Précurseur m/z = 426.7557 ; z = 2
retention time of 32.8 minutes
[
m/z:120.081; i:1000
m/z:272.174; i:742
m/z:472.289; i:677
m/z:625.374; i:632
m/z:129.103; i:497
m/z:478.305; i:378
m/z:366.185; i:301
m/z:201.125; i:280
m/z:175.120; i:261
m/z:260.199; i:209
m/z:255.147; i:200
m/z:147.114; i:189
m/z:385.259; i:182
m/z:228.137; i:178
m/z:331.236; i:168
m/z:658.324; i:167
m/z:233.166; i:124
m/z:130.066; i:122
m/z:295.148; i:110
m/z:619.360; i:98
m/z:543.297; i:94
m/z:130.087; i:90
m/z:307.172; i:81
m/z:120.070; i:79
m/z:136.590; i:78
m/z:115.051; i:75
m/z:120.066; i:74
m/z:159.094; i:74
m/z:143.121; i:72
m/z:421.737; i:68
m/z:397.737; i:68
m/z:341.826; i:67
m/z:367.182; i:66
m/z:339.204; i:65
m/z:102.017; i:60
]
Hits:
1. GGLFFALK (near certain)
PTMs: none; Formula: C43H65N9O9; Error: +7.4 ppm; Explained intensity: 49%; Cleavages seen: 6 of 7; Taxon: Acididesulfobacillus acetoxydans; Measured neutral mass: 851.497 Da; Residues whose order the peaks leave open: none
Ions assigned: y1 at 147.11; y2 at 260.20; y3 at 331.24; y4 at 478.31; y5 at 625.37; b2 at 115.05; b3 at 228.14; y1-H2O at 129.10; y1-NH3 at 130.09; FFA internal at 366.19; immonium F at 120.08
Looks chimeric with: DLKWDFSIPR/3 at m/z 426.23, with y1 at 175.12; y2 at 272.17; y3 at 385.26; y4 at 472.29; b4 at 543.30; y5 at 619.36; b5 at 658.32

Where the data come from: Sample species: Acididesulfobacillus acetoxydans. Conditions of this sample: strain: DSM 29876; material: cells; medium: anoxic basal medium with glycerol and yeast extract; time: mid-exponential phase; treatment: nitrate as electron acceptor (20 mM nitrate). The proteins were cleaved with trypsin. The peptide ions were fragmented by HCD; the mass spectrometer was Orbitrap Exploris 480.